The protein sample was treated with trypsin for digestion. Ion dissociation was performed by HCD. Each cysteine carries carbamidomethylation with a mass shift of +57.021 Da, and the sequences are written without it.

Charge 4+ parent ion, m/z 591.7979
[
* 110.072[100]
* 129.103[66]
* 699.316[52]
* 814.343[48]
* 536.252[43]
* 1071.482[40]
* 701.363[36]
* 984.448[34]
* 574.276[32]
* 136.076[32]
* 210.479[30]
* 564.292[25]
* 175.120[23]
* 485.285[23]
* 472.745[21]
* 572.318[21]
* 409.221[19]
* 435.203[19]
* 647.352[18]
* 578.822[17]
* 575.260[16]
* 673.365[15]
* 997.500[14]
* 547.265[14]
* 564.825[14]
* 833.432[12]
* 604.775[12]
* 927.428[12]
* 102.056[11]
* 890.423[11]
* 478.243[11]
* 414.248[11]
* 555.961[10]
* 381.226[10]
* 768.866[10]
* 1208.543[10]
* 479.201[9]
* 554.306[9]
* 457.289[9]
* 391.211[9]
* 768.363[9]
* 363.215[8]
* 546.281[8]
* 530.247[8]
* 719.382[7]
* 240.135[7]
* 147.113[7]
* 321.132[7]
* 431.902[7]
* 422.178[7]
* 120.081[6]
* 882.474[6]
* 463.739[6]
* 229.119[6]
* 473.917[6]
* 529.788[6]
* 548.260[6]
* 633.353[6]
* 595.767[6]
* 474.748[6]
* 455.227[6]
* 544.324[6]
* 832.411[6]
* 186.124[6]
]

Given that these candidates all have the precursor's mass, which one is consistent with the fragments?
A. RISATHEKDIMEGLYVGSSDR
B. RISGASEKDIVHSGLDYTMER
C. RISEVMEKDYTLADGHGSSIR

B fits best. Matching the b and y ions to the spectrum gives 1 for A, 23 for B and 2 for C.

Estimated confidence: near certain
Explained peaks: {"175.120": "y1", "435.203": "y3", "536.252": "y4", "699.316": "y5", "814.343": "y6", "927.428": "y7", "984.448": "y8", "1071.482": "y9", "1208.543": "y10", "604.775": "y10(2+)", "768.363": "y13(2+)", "832.411": "y14(2+)", "414.248": "b4", "485.285": "b5", "572.318": "b6", "701.363": "b7", "472.745": "b9(2+)", "578.822": "b11(2+)", "647.352": "b12(2+)", "431.902": "b12(3+)", "719.382": "b14(2+)", "833.432": "b16(2+)", "555.961": "b16(3+)", "595.767": "y10-18(2+)", "554.306": "b6-18", "463.739": "b9-18(2+)", "457.289": "a5", "544.324": "a6", "673.365": "a7", "229.119": "internal DI", "102.056": "imm(E)", "110.072": "imm(H)", "136.076": "imm(Y)", "768.866": "y13(2+)+i"}